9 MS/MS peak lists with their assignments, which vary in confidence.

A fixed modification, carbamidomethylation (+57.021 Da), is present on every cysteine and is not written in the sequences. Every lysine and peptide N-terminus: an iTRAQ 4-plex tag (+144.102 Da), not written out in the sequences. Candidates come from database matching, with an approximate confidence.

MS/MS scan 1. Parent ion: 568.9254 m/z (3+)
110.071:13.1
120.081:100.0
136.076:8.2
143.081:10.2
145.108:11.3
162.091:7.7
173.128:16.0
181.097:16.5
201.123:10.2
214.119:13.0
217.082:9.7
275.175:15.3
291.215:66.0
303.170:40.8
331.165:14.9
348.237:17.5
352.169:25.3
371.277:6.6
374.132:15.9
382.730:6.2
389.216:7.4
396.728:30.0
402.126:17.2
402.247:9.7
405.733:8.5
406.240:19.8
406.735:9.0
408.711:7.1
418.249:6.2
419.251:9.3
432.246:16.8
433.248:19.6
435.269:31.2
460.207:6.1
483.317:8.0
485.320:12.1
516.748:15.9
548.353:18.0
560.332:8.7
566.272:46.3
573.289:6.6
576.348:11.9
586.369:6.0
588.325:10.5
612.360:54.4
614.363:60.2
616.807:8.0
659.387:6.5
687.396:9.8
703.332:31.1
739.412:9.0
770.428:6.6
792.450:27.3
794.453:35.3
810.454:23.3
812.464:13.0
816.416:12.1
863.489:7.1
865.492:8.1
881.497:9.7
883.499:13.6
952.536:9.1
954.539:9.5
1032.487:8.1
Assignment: not identified

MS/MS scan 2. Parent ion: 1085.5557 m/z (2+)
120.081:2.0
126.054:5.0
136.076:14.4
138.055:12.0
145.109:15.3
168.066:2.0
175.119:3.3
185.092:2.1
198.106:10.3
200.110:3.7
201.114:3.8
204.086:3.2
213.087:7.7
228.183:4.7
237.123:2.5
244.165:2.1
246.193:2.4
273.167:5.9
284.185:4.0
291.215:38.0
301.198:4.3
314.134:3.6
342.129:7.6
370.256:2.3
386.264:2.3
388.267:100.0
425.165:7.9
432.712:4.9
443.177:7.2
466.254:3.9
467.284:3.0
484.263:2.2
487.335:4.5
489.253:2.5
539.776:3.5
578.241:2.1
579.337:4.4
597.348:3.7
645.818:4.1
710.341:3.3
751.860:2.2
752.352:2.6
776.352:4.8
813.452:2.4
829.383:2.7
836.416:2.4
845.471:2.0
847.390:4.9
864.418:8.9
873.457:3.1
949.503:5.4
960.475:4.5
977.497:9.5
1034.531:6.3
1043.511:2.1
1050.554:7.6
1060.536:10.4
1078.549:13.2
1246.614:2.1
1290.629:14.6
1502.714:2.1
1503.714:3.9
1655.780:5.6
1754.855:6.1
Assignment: no peptide assigned

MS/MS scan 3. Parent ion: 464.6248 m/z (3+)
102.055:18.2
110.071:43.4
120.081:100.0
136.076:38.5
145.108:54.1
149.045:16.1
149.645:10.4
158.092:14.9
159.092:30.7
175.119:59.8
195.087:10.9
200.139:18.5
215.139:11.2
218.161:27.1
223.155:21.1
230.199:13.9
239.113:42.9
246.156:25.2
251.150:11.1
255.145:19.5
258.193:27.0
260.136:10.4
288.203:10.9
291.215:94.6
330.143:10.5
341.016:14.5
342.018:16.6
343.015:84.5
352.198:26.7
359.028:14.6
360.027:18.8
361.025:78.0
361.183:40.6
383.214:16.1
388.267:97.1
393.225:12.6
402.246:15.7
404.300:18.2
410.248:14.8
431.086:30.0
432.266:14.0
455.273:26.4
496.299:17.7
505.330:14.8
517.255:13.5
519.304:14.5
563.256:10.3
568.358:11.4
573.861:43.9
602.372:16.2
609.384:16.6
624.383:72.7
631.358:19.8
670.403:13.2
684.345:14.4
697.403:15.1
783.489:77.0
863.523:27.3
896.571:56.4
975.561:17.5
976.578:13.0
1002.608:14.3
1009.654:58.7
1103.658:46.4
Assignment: LTHLIEHLK (fair)
Peak annotations:
- 291.22: y(1)
- 404.30: y(2)
- 670.40: y(4)
- 783.49: y(5)
- 896.57: y(6)
- 258.19: b(1)
- 496.30: b(3)
- 609.38: b(4)
- 230.20: a(1)
- 352.20: internal THL
- 102.06: immonium E
- 110.07: immonium H
- 145.11: cleaved tag

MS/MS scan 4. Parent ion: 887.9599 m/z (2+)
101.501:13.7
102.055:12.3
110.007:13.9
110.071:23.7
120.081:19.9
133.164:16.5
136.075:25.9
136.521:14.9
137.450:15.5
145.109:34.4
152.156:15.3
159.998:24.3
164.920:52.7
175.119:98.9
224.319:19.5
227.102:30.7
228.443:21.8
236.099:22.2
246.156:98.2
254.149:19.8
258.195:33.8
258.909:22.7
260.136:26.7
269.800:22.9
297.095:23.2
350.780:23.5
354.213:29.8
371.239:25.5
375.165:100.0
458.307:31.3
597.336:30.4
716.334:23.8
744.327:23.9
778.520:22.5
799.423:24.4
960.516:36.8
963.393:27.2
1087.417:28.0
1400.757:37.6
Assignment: DDPSGQMLLLLSDAR (fair)
Peak annotations:
- 175.12: y(1)
- 246.16: y(2)
- 1400.76: y(13)
- 260.14: b(1)
- 375.17: b(2)
- 744.33: b(6)
- 716.33: a(6)
- 145.11: cleaved tag

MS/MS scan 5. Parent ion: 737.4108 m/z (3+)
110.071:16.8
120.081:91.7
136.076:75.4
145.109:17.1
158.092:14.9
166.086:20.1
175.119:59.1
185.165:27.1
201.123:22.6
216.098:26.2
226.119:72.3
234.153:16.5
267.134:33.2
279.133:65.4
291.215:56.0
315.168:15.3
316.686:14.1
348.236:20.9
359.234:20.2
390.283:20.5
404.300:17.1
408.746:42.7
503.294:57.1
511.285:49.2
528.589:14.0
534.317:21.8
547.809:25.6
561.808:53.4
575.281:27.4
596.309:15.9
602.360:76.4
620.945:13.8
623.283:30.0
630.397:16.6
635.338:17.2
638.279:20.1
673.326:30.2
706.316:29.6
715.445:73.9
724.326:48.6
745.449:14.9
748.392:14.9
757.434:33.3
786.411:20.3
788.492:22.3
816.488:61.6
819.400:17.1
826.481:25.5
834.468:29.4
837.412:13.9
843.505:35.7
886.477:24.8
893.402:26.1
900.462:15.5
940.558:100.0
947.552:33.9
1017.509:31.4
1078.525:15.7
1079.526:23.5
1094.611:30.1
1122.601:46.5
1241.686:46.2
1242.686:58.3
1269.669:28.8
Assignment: unassigned

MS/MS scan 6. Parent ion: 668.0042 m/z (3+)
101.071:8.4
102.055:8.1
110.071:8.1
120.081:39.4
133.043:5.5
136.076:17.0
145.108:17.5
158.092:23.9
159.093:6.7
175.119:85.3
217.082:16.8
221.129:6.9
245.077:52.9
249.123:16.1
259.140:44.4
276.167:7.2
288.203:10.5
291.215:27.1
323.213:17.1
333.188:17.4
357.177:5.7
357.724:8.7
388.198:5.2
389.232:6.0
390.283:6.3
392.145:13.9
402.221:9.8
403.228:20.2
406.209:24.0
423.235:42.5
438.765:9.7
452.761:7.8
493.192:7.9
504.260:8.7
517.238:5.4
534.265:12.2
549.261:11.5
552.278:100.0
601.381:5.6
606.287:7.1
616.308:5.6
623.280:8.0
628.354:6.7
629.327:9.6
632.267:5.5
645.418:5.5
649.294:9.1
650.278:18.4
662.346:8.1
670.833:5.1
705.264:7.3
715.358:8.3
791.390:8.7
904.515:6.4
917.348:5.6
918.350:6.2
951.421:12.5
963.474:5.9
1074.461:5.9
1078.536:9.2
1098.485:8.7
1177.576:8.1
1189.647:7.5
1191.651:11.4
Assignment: none found

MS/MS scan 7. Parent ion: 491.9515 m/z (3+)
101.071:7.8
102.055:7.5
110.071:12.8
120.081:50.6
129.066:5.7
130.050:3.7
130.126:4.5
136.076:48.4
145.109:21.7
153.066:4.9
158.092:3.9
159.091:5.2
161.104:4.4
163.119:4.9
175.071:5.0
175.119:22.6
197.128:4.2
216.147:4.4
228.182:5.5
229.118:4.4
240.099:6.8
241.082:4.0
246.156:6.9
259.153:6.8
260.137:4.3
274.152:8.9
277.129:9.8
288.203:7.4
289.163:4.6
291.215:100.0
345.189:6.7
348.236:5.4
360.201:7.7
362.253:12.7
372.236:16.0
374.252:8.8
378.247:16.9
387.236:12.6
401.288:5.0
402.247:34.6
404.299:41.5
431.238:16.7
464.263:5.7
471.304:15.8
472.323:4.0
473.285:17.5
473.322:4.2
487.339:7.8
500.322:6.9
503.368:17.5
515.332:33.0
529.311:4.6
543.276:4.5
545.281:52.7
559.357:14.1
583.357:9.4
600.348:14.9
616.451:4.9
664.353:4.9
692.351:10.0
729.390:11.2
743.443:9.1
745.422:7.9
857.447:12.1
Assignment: EIITQGESALLR (good)
Modifications: only the fixed ones
Calculated monoisotopic mass: 1472.8320 Da
Mass error: +0.4 ppm
Bond coverage: 9 of 11
Residues whose order the peaks leave open: T4-Q5, G6-E7
Peak annotations:
- 175.12: y(1)
- 288.20: y(2)
- 401.29: y(3)
- 472.32: y(4)
- 559.36: y(5)
- 745.42: y(7)
- 274.15: b(1)
- 387.24: b(2)
- 500.32: b(3)
- 158.09: y(1)-NH3
- 583.36: b(4)-H2O
- 246.16: a(1)
- 101.07: immonium Q
- 102.06: immonium E
- 145.11: cleaved tag

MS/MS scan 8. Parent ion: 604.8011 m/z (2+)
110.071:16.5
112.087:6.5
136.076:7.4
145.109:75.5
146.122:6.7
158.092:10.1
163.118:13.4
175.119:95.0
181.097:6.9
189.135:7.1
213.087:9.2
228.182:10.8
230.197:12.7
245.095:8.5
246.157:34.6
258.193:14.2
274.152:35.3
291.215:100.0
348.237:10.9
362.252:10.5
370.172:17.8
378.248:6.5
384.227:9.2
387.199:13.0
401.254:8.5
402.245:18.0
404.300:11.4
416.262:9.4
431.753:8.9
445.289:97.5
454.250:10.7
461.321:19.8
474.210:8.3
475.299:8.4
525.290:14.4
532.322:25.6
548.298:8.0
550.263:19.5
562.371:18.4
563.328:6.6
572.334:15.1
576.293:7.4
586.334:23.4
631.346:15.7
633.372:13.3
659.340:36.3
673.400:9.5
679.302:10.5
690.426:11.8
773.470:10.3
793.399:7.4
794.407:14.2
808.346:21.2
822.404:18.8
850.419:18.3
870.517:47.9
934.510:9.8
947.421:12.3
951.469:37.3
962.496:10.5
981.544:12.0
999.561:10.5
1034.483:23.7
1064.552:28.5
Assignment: no reliable match

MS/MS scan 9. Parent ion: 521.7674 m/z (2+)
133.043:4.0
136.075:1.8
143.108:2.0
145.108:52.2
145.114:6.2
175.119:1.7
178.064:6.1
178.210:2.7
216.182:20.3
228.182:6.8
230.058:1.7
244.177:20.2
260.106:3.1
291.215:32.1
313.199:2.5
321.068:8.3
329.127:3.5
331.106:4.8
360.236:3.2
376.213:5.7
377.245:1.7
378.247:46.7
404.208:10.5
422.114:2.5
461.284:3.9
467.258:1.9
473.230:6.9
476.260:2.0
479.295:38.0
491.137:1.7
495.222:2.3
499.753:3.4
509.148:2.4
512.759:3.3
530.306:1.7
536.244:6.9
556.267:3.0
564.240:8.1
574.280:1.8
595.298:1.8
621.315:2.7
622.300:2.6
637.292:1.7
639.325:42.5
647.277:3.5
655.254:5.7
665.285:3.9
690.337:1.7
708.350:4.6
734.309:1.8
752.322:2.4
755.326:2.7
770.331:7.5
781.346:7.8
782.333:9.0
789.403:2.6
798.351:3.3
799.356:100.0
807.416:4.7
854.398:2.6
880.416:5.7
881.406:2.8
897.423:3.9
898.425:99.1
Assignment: unidentified

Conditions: The biological material was derived from Mus musculus. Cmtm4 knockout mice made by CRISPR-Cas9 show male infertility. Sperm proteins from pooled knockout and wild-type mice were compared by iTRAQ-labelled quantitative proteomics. Sample conditions: material: sperm; itraq mix: Cmtm4 knockout and wild type. The digesting enzyme was trypsin. Spectra from Q Exactive.